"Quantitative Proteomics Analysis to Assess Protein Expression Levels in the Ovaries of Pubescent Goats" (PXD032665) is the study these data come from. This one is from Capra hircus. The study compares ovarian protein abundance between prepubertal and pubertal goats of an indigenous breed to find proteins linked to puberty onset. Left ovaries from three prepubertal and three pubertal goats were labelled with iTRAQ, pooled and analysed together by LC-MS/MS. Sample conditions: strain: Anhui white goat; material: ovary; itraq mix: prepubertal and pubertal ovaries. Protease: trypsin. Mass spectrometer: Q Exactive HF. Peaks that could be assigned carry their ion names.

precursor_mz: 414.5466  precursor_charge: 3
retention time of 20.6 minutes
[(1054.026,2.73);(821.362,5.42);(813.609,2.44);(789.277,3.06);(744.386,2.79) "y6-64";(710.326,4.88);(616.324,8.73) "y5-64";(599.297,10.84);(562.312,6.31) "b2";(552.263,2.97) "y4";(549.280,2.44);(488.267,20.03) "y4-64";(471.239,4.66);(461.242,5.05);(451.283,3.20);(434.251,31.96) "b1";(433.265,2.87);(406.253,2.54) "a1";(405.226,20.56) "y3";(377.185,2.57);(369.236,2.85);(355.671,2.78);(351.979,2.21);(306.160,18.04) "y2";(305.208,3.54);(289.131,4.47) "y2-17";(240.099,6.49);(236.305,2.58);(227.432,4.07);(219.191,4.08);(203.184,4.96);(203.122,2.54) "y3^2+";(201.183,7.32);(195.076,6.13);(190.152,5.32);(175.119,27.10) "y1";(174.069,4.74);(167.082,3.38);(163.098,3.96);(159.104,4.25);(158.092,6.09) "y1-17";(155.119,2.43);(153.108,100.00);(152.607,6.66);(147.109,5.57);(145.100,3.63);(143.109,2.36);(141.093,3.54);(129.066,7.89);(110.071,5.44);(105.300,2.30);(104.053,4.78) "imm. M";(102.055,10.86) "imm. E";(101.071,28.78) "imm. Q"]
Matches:
* [+304.2054]-EQQM[+15.9949]VMR, probability 99%
PTMs: an iTRAQ 8-plex tag on the N-terminus and oxidation on M4 | Chemical formula: C43[13C]7H88N15[15N]O16S2 | Theoretical neutral mass: 1240.6211 Da | Share of listed intensity explained: 43% | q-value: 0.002 | Stretches of unproven order: none